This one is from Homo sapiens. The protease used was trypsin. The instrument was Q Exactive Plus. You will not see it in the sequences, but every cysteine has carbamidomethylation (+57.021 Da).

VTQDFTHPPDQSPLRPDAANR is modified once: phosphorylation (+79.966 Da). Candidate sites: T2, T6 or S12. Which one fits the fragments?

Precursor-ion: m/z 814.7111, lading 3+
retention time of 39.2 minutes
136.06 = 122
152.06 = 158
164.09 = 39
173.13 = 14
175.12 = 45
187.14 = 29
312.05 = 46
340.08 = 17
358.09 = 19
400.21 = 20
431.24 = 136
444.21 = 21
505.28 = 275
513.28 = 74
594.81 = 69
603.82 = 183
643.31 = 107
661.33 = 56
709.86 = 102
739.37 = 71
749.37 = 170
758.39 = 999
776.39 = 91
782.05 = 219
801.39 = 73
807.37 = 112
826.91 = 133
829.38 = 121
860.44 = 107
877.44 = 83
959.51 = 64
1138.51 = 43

S12, not T6, is consistent with y14^2 at 807.37, b7 at 829.38 and b10 at 1138.51. When tested against y14^2 at 807.37, b7 at 829.38 and b10 at 1138.51, the placement at S12 holds and the placement at T2 does not. The peptide is VTQDFTHPPDQS[Phospho]PLRPDAANR; the site is S12.

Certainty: 0.99
Labelled peaks:
y1: 175.12
y4: 431.24
y6: 643.31
y7^2: 400.21
y9^2: 505.28
y14^2: 807.37
b4: 444.21
b7: 829.38
b10: 1138.51
y11-H3PO4^2: 603.82
y12-H3PO4^2: 661.33
y13-H3PO4^2: 709.86
y14-H3PO4^2: 758.39
y15-H3PO4^2: 826.91
y16-H3PO4^2: 877.44
a2: 173.13
a7: 801.39
precursor-H3PO4^3: 782.05